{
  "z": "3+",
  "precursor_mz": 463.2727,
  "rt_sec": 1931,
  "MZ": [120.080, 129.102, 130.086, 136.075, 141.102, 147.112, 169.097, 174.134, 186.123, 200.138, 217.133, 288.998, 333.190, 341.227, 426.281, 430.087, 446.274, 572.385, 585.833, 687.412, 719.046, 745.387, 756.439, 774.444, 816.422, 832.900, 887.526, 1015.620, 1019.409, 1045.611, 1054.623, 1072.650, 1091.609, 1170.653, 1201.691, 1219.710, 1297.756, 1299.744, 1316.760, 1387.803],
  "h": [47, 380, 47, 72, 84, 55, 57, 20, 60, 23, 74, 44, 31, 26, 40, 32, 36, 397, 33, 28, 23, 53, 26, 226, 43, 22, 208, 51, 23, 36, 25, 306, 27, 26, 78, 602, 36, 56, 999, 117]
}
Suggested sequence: APFGKISDARVVK - high
Mods: none
Monoisotopic mass: 1386.7983 Da
Mass error: -1.5 ppm
Backbone bonds with an ion: 9 of 12
Source protein: Nucleolysin TIAR (TIAL1, F2Z4H8)
Taxon: Bos taurus
Order not fixed by the main ion series: A9-V12
Fragment assignments:
immonium F	120.080
y1-18	129.102
y1-17	130.086
a2	141.102
y1	147.112
b2	169.097
int(GK)	186.123
int(FGK)	333.190
int(ARVV)	426.281
int(FGKI)	446.274
y5	572.385
y6	687.412
y7-18	756.439
y7	774.444
b8	816.422
y8	887.526
y9	1015.620
y10-18	1054.623
y10	1072.650
y11-18	1201.691
y11	1219.710
y12-17	1299.744
y12	1316.760
precursor	1387.803

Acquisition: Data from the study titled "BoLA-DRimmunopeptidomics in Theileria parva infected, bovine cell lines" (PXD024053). Sample: Bos taurus. Data were acquired on peptides that had not been treated with a protease.